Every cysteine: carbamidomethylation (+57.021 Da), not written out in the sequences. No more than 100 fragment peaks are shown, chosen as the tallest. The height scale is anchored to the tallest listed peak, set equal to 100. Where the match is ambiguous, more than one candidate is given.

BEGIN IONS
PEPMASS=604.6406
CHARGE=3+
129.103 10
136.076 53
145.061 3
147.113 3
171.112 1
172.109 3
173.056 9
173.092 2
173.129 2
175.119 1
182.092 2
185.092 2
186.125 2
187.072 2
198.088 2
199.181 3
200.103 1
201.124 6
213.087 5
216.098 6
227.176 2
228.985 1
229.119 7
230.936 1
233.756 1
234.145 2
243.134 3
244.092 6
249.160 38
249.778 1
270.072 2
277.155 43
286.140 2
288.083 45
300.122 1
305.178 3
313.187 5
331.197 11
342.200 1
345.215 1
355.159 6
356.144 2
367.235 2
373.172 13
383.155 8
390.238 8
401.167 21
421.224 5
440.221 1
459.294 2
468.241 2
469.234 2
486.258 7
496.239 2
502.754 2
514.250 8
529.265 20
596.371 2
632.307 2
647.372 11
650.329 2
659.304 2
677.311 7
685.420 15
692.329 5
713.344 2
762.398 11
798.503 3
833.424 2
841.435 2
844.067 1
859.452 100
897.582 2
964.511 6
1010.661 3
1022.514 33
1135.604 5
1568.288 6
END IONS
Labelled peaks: 859.452: y8; 136.076: imm(Y); 288.083: b3; 277.155: internal LY; 249.160: internal LY-CO; 1022.514: y9; 401.167: b4; 529.265: internal PDSTK; 373.172: a4; 762.398: y7; 331.197: y3; 647.372: y6; 129.103: y1-H2O; 173.056: b2; 390.238: internal LLY; 514.250: b5; 383.155: b4-H2O; 677.311: b6; 486.258: a5; 229.119: internal DL; 201.124: internal DL-CO; 313.187: y3-H2O; 421.224: y8-H2O^2+; 213.087: internal PD; 1135.604: y10; 199.181: internal LL-CO; 145.061: a2; 147.113: y1; 286.140: internal GDL; 270.072: b3-H2O; 227.176: internal LL; 496.239: b5-H2O; 185.092: internal PS; 234.145: y2; 841.435: y8-H2O; 659.304: b6-H2O; 502.754: y9-H2O^2+; 459.294: y4; 342.200: internal DLL; 440.221: internal YLY; 300.122: internal PDS
Proposed sequence: N[Deamidated]GDLLYLYPDSTKPSK, probability 98%
Modifications: deamidation on N1
Elemental formula: C82H126N18O28
Mass error: +0.6 ppm
Matched intensity: 83%
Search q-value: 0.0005
Neutral mass: 1810.900 Da
Residues the ladder does not order: N1-G2, S11-T12

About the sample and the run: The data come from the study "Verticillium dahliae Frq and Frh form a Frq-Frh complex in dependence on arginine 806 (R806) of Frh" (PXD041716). Sample from Verticillium dahliae JR2. Mycelia grown 2 days in simulated xylem medium in light; GFP-trap pull-down; chloroform-methanol extraction; trypsin digestion with RapiGest; StageTip cleanup; LC-MS/MS on Q Exactive HF (HCD); MaxQuant/Perseus label-free analysis. The sample: strain: JR2; material: mycelium; medium: simulated xylem medium; time: 2 days; extract: GFP pull-down eluate. Digestion was done with trypsin. Instrument used: Q Exactive HF. Fragment m/z values are singly charged equivalents where a charge could be assigned, and as recorded otherwise.